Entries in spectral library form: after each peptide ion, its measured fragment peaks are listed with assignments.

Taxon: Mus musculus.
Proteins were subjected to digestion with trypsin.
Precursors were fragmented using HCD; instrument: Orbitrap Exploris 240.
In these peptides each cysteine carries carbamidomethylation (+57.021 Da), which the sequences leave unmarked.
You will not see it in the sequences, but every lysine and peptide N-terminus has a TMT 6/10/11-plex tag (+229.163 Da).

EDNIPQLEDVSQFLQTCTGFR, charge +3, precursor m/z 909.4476
110.071 11
115.086 9
120.081 12 Imm-F
175.119 10 y1
187.107 3 int(VS)
198.124 4 int(PQ-CO)
216.098 8 int(SQ)
226.118 29 int(PQ)
230.169 15 intact tag
243.134 3 int(LE)
245.077 4 int(ED)
298.689 4
307.694 5
339.202 7 int(IPQ)
345.196 3
358.160 5 int(LED)
363.165 5 int(SQF)
376.275 17
379.209 6 y3
402.219 3
437.219 7
456.338 3
463.742 3
468.245 5 int(PQLE)
474.239 11 b2
477.323 16
480.255 6 y4
489.331 7
520.283 4
560.287 3 a3
566.244 5
583.271 23 int(PQLED)
588.282 44 b3
596.371 3
612.355 5
614.381 23
640.286 9 y5
673.371 37 a4
701.365 100 b4
726.398 10
727.465 8
741.333 18 y6
798.419 4 b5
809.432 5
852.368 4 y7-NH3
869.392 20 y7
873.432 7
922.518 4
926.476 28 b6
954.593 3
982.476 23 y8
986.516 6
1035.605 3
1039.559 5 b7
1099.595 3
1129.545 17 y9
1168.607 5 b8
1240.577 3 y10-NH3
1257.604 7 y10
1283.630 13 b9
1327.614 3 y11-NH3
1344.634 18 y11
1443.702 3 y12
1558.721 5 y13
Confidence: high